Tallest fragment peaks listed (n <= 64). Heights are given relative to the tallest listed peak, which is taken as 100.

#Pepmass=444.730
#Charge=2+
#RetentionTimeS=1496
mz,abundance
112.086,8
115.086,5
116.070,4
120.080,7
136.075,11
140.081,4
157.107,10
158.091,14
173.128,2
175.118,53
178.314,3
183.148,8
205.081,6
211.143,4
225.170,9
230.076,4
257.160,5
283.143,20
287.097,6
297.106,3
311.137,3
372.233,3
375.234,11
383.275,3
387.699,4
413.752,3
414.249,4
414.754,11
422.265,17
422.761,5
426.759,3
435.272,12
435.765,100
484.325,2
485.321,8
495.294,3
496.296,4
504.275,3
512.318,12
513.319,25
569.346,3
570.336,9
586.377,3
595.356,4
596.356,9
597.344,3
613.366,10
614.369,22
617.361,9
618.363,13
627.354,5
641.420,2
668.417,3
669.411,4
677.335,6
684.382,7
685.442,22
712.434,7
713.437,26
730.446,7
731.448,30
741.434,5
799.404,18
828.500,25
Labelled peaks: 513.319 = b5 | 799.404 = b9 | 570.336 = b6 | 485.321 = a5 | 112.086 = R-17 immonium | 684.382 = b8 | 205.081 = y2 | 627.354 = b7 | 257.160 = b5^2 | 414.249 = b4 | 496.296 = b5-17 | 495.294 = b5-18
Leading candidate: RGISVGGGDA, 90%
Molecular formula: C35H61N13O14; Share of listed intensity explained: 15%; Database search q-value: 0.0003; Neutral mass: 887.445 Da; Residues whose order the peaks leave open: R1-S4

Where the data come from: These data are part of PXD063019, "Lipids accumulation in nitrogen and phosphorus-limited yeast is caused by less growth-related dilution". The study's record names Yarrowia lipolytica and Rhodotorula toruloides. enzyme=trypsin. For these spectra the fragmentation method was HCD.